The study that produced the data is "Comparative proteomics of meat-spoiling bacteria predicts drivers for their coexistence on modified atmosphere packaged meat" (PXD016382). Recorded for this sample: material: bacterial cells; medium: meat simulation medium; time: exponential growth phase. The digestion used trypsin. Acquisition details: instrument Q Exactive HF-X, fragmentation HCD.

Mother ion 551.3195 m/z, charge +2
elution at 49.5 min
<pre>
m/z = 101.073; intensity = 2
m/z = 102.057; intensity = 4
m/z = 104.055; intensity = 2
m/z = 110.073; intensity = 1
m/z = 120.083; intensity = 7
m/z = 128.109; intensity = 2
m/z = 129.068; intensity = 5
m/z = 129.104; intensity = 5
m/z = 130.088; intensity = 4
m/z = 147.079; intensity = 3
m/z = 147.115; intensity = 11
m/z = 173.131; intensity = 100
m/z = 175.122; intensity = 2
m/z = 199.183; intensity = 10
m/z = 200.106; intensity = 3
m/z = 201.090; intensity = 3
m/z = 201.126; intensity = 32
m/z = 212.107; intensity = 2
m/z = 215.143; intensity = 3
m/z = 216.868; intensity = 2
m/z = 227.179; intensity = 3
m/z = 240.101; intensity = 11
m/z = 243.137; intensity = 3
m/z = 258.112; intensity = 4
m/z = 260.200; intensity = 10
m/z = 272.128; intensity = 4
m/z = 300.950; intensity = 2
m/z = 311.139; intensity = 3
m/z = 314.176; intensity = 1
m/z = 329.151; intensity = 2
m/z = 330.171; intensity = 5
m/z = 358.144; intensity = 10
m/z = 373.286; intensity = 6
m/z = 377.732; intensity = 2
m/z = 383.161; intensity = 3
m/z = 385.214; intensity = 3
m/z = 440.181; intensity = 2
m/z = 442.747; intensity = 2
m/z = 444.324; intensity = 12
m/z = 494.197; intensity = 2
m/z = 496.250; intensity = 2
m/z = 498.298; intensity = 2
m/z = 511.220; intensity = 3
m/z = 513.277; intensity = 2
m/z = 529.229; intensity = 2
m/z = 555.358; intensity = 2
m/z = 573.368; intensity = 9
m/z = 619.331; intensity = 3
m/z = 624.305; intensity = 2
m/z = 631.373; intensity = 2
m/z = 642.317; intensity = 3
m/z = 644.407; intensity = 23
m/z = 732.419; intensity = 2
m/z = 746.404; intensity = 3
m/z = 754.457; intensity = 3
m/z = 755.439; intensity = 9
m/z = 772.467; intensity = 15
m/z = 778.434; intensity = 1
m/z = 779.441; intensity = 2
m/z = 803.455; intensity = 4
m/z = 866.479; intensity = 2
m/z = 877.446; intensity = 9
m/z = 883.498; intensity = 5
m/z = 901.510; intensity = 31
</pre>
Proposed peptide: SLEQAEALLK (firm, 99%)
Molecular formula: C48H84N12O17 | Precursor mass error: +15.2 ppm | Matched intensity: 80% | Bond coverage: 8 of 9 | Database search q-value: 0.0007 | Protein: Peptidase U32 (yrrN, A0A1D2L7X8) | Residues: 10-19 | Protein's organism: Brochothrix thermosphacta | Stretches of unproven order: S1-L2
Fragment annotation:
| m/z | ion |
|---|---|
| 101.073 | imm. Q |
| 102.057 | imm. E |
| 129.104 | y1-H2O |
| 130.088 | y1-NH3 |
| 147.115 | y1 |
| 173.131 | a2 |
| 199.183 | int LL-CO |
| 200.106 | int QA |
| 201.090 | int AE |
| 201.126 | b2 |
| 215.143 | int LE-CO |
| 227.179 | int LL |
| 240.101 | int EQ-H2O |
| 243.137 | int LE |
| 258.112 | int EQ |
| 260.200 | y2 |
| 272.128 | int AEA |
| 311.139 | int EQA-H2O |
| 314.176 | int EAL |
| 329.151 | int EQA |
| 330.171 | b3 |
| 373.286 | y3 |
| 377.732 | y7-H2O 2+ |
| 385.214 | int AEAL |
| 442.747 | y8-NH3 2+ |
| 444.324 | y4 |
| 555.358 | y5-H2O |
| 573.368 | y5 |
| 644.407 | y6 |
| 754.457 | y7-H2O |
| 755.439 | y7-NH3 |
| 772.467 | y7 |
| 883.498 | y8-H2O |
| 901.510 | y8 |